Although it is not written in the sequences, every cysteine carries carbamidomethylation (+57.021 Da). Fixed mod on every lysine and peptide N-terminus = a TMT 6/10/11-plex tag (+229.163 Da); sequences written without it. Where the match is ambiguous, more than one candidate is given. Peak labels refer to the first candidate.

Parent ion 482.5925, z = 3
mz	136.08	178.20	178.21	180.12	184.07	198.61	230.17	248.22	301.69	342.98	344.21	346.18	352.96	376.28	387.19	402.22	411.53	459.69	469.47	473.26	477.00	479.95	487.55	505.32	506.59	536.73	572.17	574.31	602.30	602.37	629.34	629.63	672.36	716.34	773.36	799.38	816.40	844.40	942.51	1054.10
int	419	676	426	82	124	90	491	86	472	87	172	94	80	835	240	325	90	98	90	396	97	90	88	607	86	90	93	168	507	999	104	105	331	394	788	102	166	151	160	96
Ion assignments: {"230.17": "intact tag", "301.69": "y3++", "344.21": "b1", "376.28": "y1", "473.26": "b2", "505.32": "y2", "574.31": "a3", "602.30": "b3", "602.37": "y3", "716.34": "b4", "773.36": "b5", "816.40": "a6", "844.40": "b6"}
Proposed peptide: NEENGAPEK
Confidence: high, 99%
Mods: only the fixed ones
Molecular formula: C55[13C]8H102N14[15N]2O22
Monoisotopic mass: 1444.7564 Da
Bond coverage: 8 of 8
From protein: La-related protein 4 (Larp4, Q8BWW4)
Protein's organism: Mus musculus

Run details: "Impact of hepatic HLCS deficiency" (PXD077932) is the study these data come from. Sample source (organism): Mus musculus. Sample conditions: run type: fraction series; material: liver; genotype: Hlcs floxed; time: 24 h fasted; tmt mix: eGFP-injected control and iCre-injected Hlcs liver knockout; fraction: 5. Digest: trypsin. Fragmentation by HCD; spectra measured on Orbitrap Fusion Lumos.